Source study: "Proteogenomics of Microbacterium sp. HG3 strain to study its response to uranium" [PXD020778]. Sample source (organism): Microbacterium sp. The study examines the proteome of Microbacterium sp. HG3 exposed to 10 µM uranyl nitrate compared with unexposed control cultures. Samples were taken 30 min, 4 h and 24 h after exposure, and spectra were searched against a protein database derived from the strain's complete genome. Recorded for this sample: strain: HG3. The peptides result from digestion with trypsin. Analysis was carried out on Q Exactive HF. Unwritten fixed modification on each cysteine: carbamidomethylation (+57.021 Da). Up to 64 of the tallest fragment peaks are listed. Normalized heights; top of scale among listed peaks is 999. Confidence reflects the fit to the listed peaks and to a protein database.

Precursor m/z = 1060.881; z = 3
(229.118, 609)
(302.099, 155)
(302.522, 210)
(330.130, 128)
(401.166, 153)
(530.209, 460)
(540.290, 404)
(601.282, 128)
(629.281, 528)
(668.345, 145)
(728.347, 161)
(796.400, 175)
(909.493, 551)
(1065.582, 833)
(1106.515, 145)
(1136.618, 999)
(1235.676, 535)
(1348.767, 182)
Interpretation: DIADDVVLGDFKDKEGDIVAGVIQQGPNPR (very likely)
Modified residues: none; Molecular formula: C138H222N38O48; Calculated monoisotopic mass: 3179.6099 Da; Share of listed intensity explained: 95%; Protein match: Transcription termination factor NusA (nusA, A0ACD4B228); Protein positions: 101-130; Precursor neutral mass: 3179.621 Da
Peaks accounted for: b2 = 229.118 | ADD internal = 302.099 | DDV internal = 330.130 | ADDV internal = 401.166 | b5 = 530.209 | y5 = 540.290 | a6 = 601.282 | b6 = 629.281 | y6 = 668.345 | b7 = 728.347 | y7 = 796.400 | y8 = 909.493 | y10 = 1065.582 | y11 = 1136.618 | y12 = 1235.676 | y13 = 1348.767